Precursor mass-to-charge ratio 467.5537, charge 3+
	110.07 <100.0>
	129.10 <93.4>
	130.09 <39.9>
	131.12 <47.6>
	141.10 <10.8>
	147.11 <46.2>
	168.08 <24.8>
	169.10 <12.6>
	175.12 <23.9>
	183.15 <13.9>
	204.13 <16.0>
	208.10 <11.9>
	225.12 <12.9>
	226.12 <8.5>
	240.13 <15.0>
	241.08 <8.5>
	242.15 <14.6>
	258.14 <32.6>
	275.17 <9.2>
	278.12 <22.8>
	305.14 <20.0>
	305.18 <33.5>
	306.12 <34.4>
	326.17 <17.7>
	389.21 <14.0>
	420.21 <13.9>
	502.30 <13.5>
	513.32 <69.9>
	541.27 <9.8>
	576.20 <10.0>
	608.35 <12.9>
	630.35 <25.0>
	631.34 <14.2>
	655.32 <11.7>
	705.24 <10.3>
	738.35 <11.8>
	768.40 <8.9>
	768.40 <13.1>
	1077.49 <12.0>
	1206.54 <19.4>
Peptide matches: {"LQEDM[Oxidation]HELNQK": "99%"}
Modified residues: oxidation on M5; Monoisotopic mass: 1399.6402 Da; Precursor mass error: -0.6 ppm; Share of listed intensity explained: 43%; Backbone bonds with an ion: 7 of 10; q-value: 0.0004; Order not shown by the fragments: L1-Q2, E3-M5
Interpreted peaks: 110.07 = imm(H), 129.10 = y1-18, 130.09 = y1-17, 147.11 = y1, 225.12 = b2-17, 242.15 = b2, 258.14 = y2-17, 275.17 = y2, 389.21 = y3, 502.30 = y4, 631.34 = y5, 768.40 = y6

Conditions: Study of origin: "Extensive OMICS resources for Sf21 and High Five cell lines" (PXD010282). The study covers Spodoptera frugiperda and Trichoplusia ni. Sample conditions: strain: Sf21; material: cells; extract: tryptic peptides, high pH reversed-phase prefractionated; method: MaxQuant Andromeda peak list, HCD FTMS. The protease here was trypsin. The peak lists were processed by MaxQuant, which moves fragments of known charge to their 1+ m/z.